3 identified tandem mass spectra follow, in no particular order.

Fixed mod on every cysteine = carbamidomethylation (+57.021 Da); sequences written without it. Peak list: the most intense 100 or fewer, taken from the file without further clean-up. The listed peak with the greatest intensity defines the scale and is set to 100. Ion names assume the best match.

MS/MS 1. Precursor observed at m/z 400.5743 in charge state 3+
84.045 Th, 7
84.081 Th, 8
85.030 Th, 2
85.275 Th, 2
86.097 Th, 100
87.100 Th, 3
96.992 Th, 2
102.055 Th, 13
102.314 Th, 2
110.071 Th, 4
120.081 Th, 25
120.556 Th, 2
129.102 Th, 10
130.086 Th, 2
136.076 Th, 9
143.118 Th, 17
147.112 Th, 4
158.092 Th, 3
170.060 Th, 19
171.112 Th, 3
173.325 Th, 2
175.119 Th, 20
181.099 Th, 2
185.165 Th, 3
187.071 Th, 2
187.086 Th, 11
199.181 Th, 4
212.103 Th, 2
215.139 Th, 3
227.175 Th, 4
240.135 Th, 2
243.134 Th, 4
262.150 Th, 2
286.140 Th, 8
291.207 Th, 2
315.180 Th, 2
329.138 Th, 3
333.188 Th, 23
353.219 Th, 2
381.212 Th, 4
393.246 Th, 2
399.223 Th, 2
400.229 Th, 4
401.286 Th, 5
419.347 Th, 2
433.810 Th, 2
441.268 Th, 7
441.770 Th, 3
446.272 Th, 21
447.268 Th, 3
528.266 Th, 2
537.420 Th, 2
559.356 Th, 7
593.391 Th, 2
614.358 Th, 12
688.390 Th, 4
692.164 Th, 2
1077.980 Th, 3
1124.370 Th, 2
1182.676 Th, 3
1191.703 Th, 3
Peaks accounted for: y1 = 175.119; y2 = 262.150; y3 = 333.188; y4 = 446.272; y5 = 559.356; b2 = 187.071; b3 = 286.140; y1-NH3 = 158.092; y3-H2O = 315.180; b4-H2O = 381.212; a1 = 102.055; internal II-CO = 199.181; internal IE-CO = 215.139; internal II = 227.175; internal IE = 243.134; immonium E-H2O = 84.045; immonium L/I = 86.097; immonium L/I isotope = 87.100
Leading candidate: EGVIIEILASR
Probability: 0.90

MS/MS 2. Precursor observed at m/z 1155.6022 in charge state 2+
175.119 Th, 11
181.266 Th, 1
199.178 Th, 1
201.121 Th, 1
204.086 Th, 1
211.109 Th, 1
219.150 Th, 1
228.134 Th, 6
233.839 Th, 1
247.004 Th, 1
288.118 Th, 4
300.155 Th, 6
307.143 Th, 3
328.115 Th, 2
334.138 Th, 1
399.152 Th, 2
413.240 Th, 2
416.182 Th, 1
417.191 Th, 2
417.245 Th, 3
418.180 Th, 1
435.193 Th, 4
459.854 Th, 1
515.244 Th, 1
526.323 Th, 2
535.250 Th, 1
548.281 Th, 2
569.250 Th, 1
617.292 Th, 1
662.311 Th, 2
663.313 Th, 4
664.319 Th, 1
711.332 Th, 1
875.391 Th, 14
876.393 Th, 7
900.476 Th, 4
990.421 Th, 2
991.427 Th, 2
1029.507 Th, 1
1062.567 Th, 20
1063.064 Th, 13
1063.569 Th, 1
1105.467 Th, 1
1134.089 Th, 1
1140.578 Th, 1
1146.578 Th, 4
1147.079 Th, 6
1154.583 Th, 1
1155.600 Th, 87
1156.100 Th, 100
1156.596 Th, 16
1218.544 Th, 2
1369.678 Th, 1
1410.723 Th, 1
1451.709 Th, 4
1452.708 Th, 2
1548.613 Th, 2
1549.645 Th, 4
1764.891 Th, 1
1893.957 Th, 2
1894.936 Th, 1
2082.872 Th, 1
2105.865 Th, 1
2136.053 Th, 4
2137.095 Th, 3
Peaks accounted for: y1 = 175.119; y3 = 417.245; y8 = 900.476; y9 = 1029.507; y19(2+) = 1062.567; b3 = 300.155; b4 = 413.240; b5 = 526.323; b13 = 1410.723; b17 = 1764.891; b18 = 1893.957; b20 = 2136.053; y13-NH3 = 1451.709; parent-H2O(2+) = 1146.578; parent-NH3(2+) = 1147.079; parent(2+) = 1155.600; internal LS = 201.121; y19(2+) isotope = 1063.064; y19(2+) 2nd isotope = 1063.569; parent(2+) isotope = 1156.100; parent(2+) 2nd isotope = 1156.596; y13-NH3 isotope = 1452.708
Leading candidate: ADLLLSTQPGREEGSPLELER
Probability: 0.90

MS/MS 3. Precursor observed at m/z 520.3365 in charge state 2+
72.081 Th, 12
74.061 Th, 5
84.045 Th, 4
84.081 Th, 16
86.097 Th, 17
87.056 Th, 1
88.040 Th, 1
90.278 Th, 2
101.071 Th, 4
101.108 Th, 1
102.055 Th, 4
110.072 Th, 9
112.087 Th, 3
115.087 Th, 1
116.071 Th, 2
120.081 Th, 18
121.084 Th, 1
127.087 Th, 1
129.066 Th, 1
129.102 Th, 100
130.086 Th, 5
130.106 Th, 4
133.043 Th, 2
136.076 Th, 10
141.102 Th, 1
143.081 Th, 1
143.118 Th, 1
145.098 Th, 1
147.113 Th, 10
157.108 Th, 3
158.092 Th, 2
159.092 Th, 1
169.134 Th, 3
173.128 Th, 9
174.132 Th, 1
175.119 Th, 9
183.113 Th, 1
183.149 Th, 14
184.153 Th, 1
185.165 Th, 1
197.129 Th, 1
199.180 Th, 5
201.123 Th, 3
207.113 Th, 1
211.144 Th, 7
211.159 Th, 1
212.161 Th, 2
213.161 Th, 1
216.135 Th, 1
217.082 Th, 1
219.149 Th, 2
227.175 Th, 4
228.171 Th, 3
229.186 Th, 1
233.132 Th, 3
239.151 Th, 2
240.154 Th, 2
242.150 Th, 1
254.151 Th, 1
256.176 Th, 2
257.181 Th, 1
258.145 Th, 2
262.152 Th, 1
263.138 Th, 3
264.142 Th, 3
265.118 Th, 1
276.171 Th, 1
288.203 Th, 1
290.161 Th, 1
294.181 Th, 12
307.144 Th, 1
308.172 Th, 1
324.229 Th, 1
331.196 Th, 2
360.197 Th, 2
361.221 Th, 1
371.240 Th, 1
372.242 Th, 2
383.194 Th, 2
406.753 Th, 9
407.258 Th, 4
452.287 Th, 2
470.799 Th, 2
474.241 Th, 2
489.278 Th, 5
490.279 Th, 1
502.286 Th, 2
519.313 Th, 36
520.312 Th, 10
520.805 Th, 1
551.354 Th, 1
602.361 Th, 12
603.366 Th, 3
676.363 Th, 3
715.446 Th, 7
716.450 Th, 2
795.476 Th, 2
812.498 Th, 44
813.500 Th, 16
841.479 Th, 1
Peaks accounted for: y1 = 175.119; y2 = 262.152; y3 = 361.221; y4 = 489.278; y5 = 602.361; y6 = 715.446; y7 = 812.498; y7(2+) = 406.753; y8(2+) = 470.799; b2 = 228.171; y1-H2O = 157.108; y1-NH3 = 158.092; y7-NH3 = 795.476; b2-NH3 = 211.144; internal PLL = 324.229; internal PLLQ = 452.287; internal PLLQV = 551.354; immonium V = 72.081; immonium Q-NH3 = 84.045; immonium K-NH3 = 84.081; immonium L/I = 86.097; immonium Q = 101.071; immonium K = 101.108; immonium R-NH3 = 112.087; y7(2+) isotope = 407.258; y4 isotope = 490.279; y5 isotope = 603.366; y6 isotope = 716.450; y7 isotope = 813.500
Leading candidate: VKPLLQVSR
Probability: 0.99

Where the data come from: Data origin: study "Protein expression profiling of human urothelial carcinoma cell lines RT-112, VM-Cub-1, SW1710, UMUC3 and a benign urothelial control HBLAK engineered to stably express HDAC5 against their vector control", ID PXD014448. The sample comes from Homo sapiens. The digest was prepared with trypsin. Instrument: Q Exactive; fragmentation: HCD.